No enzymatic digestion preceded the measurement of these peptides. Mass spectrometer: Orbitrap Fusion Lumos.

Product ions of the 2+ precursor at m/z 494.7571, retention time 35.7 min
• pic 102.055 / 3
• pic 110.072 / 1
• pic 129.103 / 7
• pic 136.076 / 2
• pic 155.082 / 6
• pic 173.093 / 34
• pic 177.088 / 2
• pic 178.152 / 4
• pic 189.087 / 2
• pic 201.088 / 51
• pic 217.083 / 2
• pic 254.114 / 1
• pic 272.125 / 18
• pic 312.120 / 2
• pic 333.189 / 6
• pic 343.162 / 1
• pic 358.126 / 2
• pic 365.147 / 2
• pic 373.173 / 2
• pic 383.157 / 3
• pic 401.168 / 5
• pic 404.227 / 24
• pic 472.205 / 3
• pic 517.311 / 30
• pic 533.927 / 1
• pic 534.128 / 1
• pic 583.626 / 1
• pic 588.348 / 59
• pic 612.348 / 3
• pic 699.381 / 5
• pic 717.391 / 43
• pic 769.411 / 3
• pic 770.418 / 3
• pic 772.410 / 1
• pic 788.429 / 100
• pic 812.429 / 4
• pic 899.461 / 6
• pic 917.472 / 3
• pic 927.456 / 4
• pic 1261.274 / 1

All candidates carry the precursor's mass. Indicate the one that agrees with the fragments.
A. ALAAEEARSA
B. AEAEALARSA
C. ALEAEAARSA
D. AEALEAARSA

Best fit: B
Looking at matched b and y ions, we get 6 for A, 14 for B, 6 for C and 10 for D.

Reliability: 99%
What each peak is: 102.055 (imm. E) | 173.093 (a2) | 177.088 (y2) | 201.088 (b2) | 254.114 (b3-H2O) | 272.125 (b3) | 333.189 (y3) | 373.173 (a4) | 383.157 (b4-H2O) | 401.168 (b4) | 404.227 (y4) | 472.205 (b5) | 517.311 (y5) | 588.348 (y6) | 699.381 (y7-H2O) | 717.391 (y7) | 770.418 (y8-H2O) | 788.429 (y8) | 812.429 (b8) | 899.461 (b9) | 917.472 (y9)